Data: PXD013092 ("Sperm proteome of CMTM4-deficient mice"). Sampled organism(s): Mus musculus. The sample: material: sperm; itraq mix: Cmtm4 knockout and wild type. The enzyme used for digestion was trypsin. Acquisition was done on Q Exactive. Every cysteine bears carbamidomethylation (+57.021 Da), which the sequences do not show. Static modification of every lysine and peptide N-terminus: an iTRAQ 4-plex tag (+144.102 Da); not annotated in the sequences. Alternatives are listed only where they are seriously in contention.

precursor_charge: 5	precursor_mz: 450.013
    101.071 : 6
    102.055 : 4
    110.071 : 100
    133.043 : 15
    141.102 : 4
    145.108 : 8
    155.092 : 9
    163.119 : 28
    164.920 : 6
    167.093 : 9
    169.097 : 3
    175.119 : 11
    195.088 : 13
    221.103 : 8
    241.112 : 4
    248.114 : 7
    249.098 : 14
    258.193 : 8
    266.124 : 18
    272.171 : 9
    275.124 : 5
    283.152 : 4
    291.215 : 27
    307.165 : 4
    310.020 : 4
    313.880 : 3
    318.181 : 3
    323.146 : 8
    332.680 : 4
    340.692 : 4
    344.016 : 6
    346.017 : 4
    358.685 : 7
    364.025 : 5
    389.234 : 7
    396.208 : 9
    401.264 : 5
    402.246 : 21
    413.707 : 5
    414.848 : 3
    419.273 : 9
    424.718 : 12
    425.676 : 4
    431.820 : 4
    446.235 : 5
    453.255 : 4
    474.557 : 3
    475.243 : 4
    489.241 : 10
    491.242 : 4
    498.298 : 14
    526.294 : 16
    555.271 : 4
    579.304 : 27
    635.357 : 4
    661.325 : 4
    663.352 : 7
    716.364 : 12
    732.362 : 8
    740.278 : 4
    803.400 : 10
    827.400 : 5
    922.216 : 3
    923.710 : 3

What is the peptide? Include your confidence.
LMHHQGECAGHQHCQK
Certainty: 0.99

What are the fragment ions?
291.22 y1; 419.27 y2; 579.30 y3; 716.36 y4; 358.69 y4++; 491.24 y6++; 555.27 y8++; 258.19 b1; 389.23 b2; 526.29 b3; 663.35 b4; 396.21 b5++; 424.72 b6++; 489.24 b7++; 401.26 y2-H2O; 402.25 y2-NH3; 827.40 y5-NH3; 498.30 a3; 635.36 a4; 167.09 internal GH-CO; 195.09 internal GH; 266.12 internal HQ; 275.12 internal HH; 323.15 internal HQG; 101.07 imm Q; 102.06 imm E; 110.07 imm H; 133.04 imm C(cam); 145.11 tag ion

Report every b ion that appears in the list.
b1, b2, b3, b4, b5, b6 and b7.

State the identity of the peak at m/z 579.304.
The ion at m/z 579.304 is y3, corresponding to the last 3 residues (CQK), charge 1+.

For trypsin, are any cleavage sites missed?
Zero.